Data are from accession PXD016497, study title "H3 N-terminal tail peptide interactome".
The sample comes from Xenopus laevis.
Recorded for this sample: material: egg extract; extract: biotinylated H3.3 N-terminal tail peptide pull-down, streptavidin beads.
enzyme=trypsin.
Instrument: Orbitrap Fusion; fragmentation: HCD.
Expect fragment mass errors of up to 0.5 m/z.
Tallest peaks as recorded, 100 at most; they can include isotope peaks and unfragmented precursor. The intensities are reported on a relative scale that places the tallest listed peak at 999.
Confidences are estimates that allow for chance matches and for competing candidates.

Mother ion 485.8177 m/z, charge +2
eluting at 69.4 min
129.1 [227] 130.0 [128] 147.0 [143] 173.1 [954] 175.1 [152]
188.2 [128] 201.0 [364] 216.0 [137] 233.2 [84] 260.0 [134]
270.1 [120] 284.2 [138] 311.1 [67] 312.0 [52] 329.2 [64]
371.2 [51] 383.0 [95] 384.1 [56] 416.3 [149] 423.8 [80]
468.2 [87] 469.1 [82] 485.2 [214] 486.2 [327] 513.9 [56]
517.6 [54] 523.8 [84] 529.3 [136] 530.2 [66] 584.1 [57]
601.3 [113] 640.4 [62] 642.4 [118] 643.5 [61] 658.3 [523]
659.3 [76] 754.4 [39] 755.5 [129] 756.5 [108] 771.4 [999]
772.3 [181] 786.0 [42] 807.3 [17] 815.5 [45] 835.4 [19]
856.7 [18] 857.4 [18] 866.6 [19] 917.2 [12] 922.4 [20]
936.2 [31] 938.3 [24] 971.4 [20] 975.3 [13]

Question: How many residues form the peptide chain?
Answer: 9 amino acid residues.

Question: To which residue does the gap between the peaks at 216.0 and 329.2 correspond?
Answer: The residue matching the gap of 113.2 is leucine or isoleucine (L/I), residue mass 113.1.

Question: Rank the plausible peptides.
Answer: NTLILGVLK - 99%

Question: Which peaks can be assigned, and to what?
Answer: 147.0 [y1] | 260.0 [y2] | 416.3 [y4] | 529.3 [y5] | 642.4 [y6] | 755.5 [y7] | 216.0 [b2] | 329.2 [b3] | 129.1 [y1-H2O] | 311.1 [b3-H2O] | 188.2 [a2] | 643.5 [y6 M+1]

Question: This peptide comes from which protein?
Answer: Centromere/kinetochore protein zw10 homolog (zw10.S, A8WH38), residues 102 to 110 (other genes whose proteins hold it: 2).